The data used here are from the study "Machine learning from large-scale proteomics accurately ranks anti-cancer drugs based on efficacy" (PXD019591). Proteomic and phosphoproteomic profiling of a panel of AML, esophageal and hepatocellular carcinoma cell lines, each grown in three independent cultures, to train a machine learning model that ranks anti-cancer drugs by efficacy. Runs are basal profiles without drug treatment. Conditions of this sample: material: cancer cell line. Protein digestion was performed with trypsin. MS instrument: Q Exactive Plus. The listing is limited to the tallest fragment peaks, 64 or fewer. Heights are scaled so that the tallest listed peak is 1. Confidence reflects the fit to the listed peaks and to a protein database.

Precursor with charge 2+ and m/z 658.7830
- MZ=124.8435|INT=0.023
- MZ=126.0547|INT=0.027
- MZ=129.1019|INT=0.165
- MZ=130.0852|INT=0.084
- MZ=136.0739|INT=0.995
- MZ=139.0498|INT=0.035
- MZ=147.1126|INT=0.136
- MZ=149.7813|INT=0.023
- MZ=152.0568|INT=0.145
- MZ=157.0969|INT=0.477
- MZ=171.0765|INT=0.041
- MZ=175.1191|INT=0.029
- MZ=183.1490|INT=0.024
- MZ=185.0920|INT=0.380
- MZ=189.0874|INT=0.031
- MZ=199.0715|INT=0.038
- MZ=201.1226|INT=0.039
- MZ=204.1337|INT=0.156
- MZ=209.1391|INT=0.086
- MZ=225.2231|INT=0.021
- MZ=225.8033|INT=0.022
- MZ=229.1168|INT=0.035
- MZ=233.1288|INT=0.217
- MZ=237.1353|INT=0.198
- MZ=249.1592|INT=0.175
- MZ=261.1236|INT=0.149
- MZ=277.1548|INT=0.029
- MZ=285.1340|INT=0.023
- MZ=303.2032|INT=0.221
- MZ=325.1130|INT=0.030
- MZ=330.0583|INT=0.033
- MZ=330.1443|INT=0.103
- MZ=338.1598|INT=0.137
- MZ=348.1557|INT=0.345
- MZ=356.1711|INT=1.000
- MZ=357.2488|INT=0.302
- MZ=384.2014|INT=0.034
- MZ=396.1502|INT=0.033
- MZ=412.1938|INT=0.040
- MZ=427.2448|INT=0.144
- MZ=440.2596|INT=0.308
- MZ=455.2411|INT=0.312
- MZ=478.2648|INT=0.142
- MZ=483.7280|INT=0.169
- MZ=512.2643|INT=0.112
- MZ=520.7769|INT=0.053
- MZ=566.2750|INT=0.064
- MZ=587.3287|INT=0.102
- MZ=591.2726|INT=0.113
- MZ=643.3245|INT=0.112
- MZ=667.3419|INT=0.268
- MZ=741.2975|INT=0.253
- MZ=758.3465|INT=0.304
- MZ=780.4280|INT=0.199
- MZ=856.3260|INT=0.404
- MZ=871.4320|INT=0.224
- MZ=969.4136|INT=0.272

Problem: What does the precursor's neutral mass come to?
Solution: Computed: 1315.551 Da. Method: (m/z − 1.00728) × 2.

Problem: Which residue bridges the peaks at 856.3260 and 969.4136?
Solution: The gap is 113.0876, which matches leucine or isoleucine (L/I), residue mass 113.0841.

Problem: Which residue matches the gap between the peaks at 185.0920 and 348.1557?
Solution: The gap amounts to 163.0637; the matching residue is tyrosine (Y) at residue mass 163.0633.

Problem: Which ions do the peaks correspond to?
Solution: y1-H2O = 129.1019 | y1-NH3 = 130.0852 | Imm-Y = 136.0739 | y1 = 147.1126 | a2 = 157.0969 | b2 = 185.0920 | int ID-CO = 201.1226 | int ID = 229.1168 | int PY-CO = 233.1288 | int YI-CO = 249.1592 | int PY = 261.1236 | int YI = 277.1548 | b3-H2O = 330.1443 | b3 = 348.1557 | y3 = 357.2488 | y10-H3PO4 2+ = 566.2750 | y6-H3PO4 = 643.3245 | y6 = 741.2975 | y7-H3PO4 = 758.3465 | y7 = 856.3260 | y8-H3PO4 = 871.4320 | y8 = 969.4136

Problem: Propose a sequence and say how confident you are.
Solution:
1. SPYIDGC(cam)S(ph)PIK (99%)

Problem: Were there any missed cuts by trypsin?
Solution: The peptide contains none.

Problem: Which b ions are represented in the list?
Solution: b2 and b3.

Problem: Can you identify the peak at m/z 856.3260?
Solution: The identity of the m/z 856.3260 peak is y7: the last 7 residues (DGCSPIK), charge 1+.

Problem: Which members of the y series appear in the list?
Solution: y1, y3, y6, y7 and y8.